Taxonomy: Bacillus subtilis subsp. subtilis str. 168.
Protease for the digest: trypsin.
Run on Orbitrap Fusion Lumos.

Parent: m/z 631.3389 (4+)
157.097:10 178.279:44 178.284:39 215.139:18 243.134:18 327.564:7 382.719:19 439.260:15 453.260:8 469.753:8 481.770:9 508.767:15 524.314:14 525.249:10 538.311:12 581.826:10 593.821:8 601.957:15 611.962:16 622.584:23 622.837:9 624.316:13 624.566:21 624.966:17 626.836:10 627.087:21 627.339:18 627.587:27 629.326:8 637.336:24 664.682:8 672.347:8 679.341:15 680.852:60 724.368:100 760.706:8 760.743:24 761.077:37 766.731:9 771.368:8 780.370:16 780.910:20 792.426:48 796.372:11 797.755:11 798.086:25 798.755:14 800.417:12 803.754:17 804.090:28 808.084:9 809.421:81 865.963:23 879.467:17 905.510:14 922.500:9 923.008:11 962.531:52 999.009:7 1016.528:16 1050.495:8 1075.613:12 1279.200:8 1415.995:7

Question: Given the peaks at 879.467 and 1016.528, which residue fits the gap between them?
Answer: The residue matching the gap of 137.061 is histidine (H), residue mass 137.059.

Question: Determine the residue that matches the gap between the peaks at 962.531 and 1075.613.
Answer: The distance between the peaks is 113.082, which fits the residue mass of leucine or isoleucine (L/I), 113.084.

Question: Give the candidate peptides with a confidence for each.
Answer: IEEGHLLIGLSSSGLHSNGFSLVR - confident

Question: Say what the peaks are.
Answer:
879.467 → y8+
1016.528 → y9+
508.767 → y9++
593.821 → y11++
637.336 → y12++
680.852 → y13++
724.368 → y14++
780.910 → y15++
809.421 → y16++
922.500 → y18++
760.743 → y22+++
803.754 → y23+++
243.134 → b2+
679.341 → b6+
792.426 → b7+
905.510 → b8+
453.260 → b8++
962.531 → b9+
481.770 → b9++
1075.613 → b10+
538.311 → b10++
581.826 → b11++
865.963 → b17++
800.417 → y16-H2O++
215.139 → a2+
626.836 → precursor-H2O++++
627.087 → precursor-NH3++++
627.339 → precursor-NH3++++ M+1
627.587 → precursor-NH3++++ M+2
761.077 → y22+++ M+1
804.090 → y23+++ M+1
923.008 → y18++ M+1

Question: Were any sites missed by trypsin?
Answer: None.

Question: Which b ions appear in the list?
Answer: b2, b6, b7, b8, b9, b10, b11 and b17.

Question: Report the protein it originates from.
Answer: Phosphoribosylformylglycinamidine cyclo-ligase (purM, P12043), residues 172 to 195.

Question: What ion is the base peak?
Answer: The peak at m/z 724.368 comes from y14++, that is, the last 14 residues (SSSGLHSNGFSLVR), charge 2+.